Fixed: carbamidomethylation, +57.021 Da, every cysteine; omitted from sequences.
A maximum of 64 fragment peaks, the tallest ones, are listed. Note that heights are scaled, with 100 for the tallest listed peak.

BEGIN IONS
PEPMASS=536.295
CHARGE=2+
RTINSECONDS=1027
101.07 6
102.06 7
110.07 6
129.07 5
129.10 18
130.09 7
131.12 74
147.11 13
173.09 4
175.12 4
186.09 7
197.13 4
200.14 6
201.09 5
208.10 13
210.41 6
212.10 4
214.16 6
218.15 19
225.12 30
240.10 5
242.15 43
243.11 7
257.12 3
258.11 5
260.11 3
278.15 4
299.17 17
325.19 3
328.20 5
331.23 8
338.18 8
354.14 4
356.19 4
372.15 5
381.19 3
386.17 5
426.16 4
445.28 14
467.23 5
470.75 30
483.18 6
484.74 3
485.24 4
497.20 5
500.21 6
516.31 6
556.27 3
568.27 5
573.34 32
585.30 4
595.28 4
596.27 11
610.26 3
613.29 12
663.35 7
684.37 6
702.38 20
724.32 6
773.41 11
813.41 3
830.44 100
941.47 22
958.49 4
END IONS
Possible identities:
- LQNQEQLAK (confidence 99%)
Mods: none
Elemental formula: C45H78N14O16
Calculated mass: 1070.5720 Da
Backbone bonds with an ion: 7 of 8
Protein match: Succinate-semialdehyde dehydrogenase (LOC116301406, A0A6P8IHX6)
Measured neutral mass: 1070.575 Da
Order taken from the database: Q4-E5
Fragment assignments:
imm. Q: 101.07
imm. E: 102.06
y1-H2O: 129.10
y1-NH3: 130.09
y1: 147.11
y2-H2O: 200.14
a2: 214.16
y2: 218.15
b2-NH3: 225.12
internal QE-H2O: 240.10
b2: 242.15
internal QN: 243.11
internal QE: 258.11
a3: 328.20
y3: 331.23
b3-H2O: 338.18
internal NQE-H2O: 354.14
b3: 356.19
internal NQE: 372.15
internal QEQ: 386.17
b4-NH3: 467.23
y8-H2O 2+: 470.75
internal QNQE: 500.21
a5: 585.30
b5-H2O: 595.28
b5-NH3: 596.27
b5: 613.29
b6-NH3: 724.32
y7-NH3: 813.41
y7: 830.44
y8-NH3: 941.47
y8: 958.49

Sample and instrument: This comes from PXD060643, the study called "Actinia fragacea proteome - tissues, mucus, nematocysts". The sample analysed here came from Actinia fragacea. The sample: extract: SDT buffer protein extract, trypsin digest. Proteins were subjected to digestion with trypsin. For these measurements the instrument was Q Exactive HF and fragmentation was done by HCD.